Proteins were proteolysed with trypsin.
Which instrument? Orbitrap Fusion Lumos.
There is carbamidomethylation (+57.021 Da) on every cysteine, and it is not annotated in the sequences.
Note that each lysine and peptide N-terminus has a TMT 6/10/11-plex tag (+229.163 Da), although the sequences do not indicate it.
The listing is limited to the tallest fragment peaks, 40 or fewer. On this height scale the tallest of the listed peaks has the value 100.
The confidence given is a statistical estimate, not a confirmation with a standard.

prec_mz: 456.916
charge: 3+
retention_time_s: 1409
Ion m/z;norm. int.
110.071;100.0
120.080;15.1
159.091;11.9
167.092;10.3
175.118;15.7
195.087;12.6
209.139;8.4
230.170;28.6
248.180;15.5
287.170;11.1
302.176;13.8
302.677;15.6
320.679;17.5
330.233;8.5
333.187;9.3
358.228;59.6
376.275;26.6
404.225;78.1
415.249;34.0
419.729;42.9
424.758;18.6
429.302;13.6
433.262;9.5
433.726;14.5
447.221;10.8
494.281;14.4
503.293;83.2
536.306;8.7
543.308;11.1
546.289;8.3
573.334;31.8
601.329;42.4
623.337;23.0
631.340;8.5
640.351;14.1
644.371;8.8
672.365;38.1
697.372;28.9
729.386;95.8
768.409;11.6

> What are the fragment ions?
175.12 (y(1) +R); 333.19 (y(3) +GT); 404.23 (y(4) +A); 503.29 (y(5) +V); 640.35 (y(6) +H); 320.68 (y(6)(2+)); 697.37 (y(7) +G); 768.41 (y(8) +A); 358.23 (b(2) +GA); 415.25 (b(3) +G); 601.33 (b(4) +W); 672.37 (b(5) +A); 729.39 (b(6) +G); 433.73 (b(7)(2+) +H); 330.23 (a(2)); 573.33 (a(4)); 644.37 (a(5)); 167.09 (int(GH-CO)); 195.09 (int(GH)); 110.07 (imm. H); 159.09 (imm. W); 230.17 (tag ion)

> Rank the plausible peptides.
GAGWAGHVAGTR
Probability: 99%
Alternative assignments: none in contention

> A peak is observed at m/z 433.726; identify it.
What appears at m/z 433.726 is b(7)(2+), namely the first 7 residues (GAGWAGH), charge 2+.

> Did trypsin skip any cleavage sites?
None.

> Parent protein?
Nicotinate-nucleotide pyrophosphorylase [carboxylating] (QPRT, A0ABI8AAB2), residues 132 to 143.

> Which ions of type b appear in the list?
b2, b3, b4, b5, b6 and b7.